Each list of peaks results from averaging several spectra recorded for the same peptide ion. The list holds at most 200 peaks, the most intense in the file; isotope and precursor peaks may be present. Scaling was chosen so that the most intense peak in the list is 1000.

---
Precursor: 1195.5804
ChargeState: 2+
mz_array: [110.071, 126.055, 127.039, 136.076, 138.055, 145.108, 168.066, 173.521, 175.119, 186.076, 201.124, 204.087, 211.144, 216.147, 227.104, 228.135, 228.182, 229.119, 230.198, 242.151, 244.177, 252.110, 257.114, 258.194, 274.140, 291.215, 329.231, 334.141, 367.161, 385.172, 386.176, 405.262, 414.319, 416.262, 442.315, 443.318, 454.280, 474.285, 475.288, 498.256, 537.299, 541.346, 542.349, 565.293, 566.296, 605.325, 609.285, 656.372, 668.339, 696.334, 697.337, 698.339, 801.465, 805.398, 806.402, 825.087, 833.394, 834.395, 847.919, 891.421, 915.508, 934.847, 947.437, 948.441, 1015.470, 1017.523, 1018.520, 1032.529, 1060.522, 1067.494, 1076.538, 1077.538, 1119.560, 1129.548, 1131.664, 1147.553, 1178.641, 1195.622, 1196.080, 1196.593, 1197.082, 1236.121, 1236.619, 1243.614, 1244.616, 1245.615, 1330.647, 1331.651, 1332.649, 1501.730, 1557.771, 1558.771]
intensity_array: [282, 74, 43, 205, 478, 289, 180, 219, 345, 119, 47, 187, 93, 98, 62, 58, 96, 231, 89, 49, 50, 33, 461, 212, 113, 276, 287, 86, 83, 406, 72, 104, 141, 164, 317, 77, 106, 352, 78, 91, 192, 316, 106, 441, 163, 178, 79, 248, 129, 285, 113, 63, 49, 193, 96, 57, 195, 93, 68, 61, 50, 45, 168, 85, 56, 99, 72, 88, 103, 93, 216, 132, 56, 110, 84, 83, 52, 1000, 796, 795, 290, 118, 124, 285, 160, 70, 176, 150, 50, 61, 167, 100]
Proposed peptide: (+144.10)-IFC(+57.02)MHGGLSPELNNMEQIR
Estimated confidence: near certain
Mods: an iTRAQ 4-plex tag on the N-terminus and carbamidomethylation on C3
Intensity explained: 36%
Stretches of unproven order: P10-E11, L12-E16, Q17-I18
Peak assignments:
110.071	immonium H
145.108	cleaved tag
175.119	y1
228.135	int(GGL)
230.198	a1
252.110	int(HGG)
258.194	b1
405.262	b2
416.262	y3
537.299	a3
565.293	b3
566.296	b3+i
668.339	a4
696.334	b4
697.337	b4+i
698.339	b4+2i
805.398	a5
806.402	a5+i
833.394	b5
834.395	b5+i
847.919	y15(2+)
947.437	b7
948.441	b7+i
1017.523	y8
1018.520	y8+i
1032.529	a8
1060.522	b8
1119.560	a9
1129.548	b9-H2O
1147.553	b9
1243.614	y10
1244.616	y10+i
1245.615	y10+2i
1330.647	y11
1331.651	y11+i
1332.649	y11+2i
1557.771	y14
1558.771	y14+i

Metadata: The sample under study is from Plasmodium falciparum. The peptide ions were fragmented by HCD.